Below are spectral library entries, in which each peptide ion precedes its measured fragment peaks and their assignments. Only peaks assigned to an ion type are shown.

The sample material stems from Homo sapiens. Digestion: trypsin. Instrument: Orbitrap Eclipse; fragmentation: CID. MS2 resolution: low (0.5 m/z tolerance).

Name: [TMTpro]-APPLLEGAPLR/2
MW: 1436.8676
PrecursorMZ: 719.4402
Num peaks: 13
348.25 7 a1
368.31 4 y3-17
376.29 37 b1
513.30 17 y5
531.79 22 y10^2
642.31 4 y6
683.52 6 b4
755.50 5 y7
925.55 11 b6
982.72 6 b7
1053.61 14 b8
1062.68 100 y10
1063.75 3 y10 iso1
Confidence in the match: near certain

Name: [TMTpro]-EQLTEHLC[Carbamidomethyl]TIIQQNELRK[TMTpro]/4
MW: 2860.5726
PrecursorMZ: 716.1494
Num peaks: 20
434.24 3 b1
451.31 4 y1
522.01 58 b6^2
562.44 12 b2
563.54 3 b2 iso1
578.65 27 b7^2
610.60 8 y7^2
653.44 20 y13^3
658.48 11 b8^2 or b3-17
667.13 21 y8^2
675.54 5 b3
756.82 8 b10-18^2 or b10-17^2
774.15 25 y10^2
776.44 6 b4
854.30 100 y11^2
887.45 5 b5-18
905.53 35 b5
906.54 12 b5 iso1
910.86 50 y12^2
1042.59 4 b6
Confidence in the match: near certain

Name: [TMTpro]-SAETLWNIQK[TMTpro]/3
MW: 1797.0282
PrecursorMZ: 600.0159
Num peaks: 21
290.19 6 y2^2
346.80 6 y3^2
403.85 15 b5^2 or y4^2
451.37 76 y1
452.37 5 y1 iso1
496.81 66 y5^2 or b6^2
553.82 27 b7^2 or y6^2
561.43 6 y2-18
564.41 13 a3
579.40 100 y2
580.52 7 y2 iso1
592.37 4 b3
610.45 37 b8^2
665.86 8 b9-18^2 or b9-17^2
674.39 17 b9^2 or y3-18
692.44 12 y3
806.54 73 y4
807.59 6 y4 iso1
992.57 15 y5 or b6
1106.66 13 b7
1219.69 5 b8
Confidence in the match: near certain

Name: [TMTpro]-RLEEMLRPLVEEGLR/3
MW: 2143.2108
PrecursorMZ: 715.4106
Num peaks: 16
345.38 40 y3
461.28 11 b1
474.24 37 y4
603.53 13 y5
616.92 69 b7^2
656.86 72 y11^2
665.46 10 b8^2
771.69 22 b10^2
832.50 46 b4
836.13 63 b11^2
842.52 21 y14^2
900.51 87 b12^2
912.57 100 y8
929.12 34 b13^2
963.51 14 b5
985.62 80 b14^2
Confidence in the match: near certain

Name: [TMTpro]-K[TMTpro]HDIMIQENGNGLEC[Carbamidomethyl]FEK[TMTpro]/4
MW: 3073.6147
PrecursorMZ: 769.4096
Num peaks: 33
451.40 44 y1
452.40 5 y1 iso1
495.39 6 b3^2
551.94 4 b4^2
562.41 12 y2-18
580.42 71 y2
581.39 11 y2 iso1
593.98 5 y7^2
617.48 6 b5^2
630.51 10 b11^3
649.60 58 b12^3
674.09 17 b6^2
679.33 5 y9^2
687.21 39 b13^3
727.49 36 y3
728.53 11 y3 iso1
730.26 91 b14^3
738.06 14 b7^2
783.63 20 b15^3
802.38 46 b8^2
832.63 33 b16^3
859.70 15 b9^2
875.71 100 b17^3
887.63 39 y4
888.60 11 y4 iso1
945.20 23 b11^2
973.73 12 b12^2
998.54 4 y5-18
1016.57 25 y5
1017.55 6 y5 iso1
1030.06 21 b13^2
1094.58 26 b14^2
1174.87 7 b15^2
Confidence in the match: near certain